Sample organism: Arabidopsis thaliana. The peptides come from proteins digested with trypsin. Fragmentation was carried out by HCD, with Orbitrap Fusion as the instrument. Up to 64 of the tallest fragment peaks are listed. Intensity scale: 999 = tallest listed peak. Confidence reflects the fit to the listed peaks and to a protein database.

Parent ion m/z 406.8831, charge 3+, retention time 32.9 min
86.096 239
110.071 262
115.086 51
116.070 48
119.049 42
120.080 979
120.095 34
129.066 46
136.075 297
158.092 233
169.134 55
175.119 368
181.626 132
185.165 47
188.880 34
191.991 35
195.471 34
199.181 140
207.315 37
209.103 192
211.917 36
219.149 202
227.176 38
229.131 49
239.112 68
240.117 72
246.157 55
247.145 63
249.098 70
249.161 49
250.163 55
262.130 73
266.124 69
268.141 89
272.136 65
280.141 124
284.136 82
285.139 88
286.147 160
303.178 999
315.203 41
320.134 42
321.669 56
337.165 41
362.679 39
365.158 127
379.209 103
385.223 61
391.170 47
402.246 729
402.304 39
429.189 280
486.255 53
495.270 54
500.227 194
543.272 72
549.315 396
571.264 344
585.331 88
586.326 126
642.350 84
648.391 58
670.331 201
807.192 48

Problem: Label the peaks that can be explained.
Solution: 175.119 (y1); 246.157 (y2); 303.178 (y3); 402.246 (y4); 549.315 (y5); 429.189 (b3); 500.227 (b4); 571.264 (b5); 670.331 (b6); 158.092 (y1-NH3); 229.131 (y2-NH3); 385.223 (y4-NH3); 543.272 (a5); 129.066 (int GA); 209.103 (int HA); 219.149 (int VF-CO); 247.145 (int VF); 266.124 (int QH); 280.141 (int HAA); 337.165 (int QHA); 379.209 (int HAAV); 110.071 (Imm-H); 120.080 (Imm-F); 136.075 (Imm-Y)

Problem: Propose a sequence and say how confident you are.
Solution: YQHAAVFVGAR - 0.99

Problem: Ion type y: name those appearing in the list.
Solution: y1, y2, y3, y4 and y5.

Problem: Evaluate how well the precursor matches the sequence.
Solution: The calculated m/z is 406.8841, so the error is -2.5 ppm.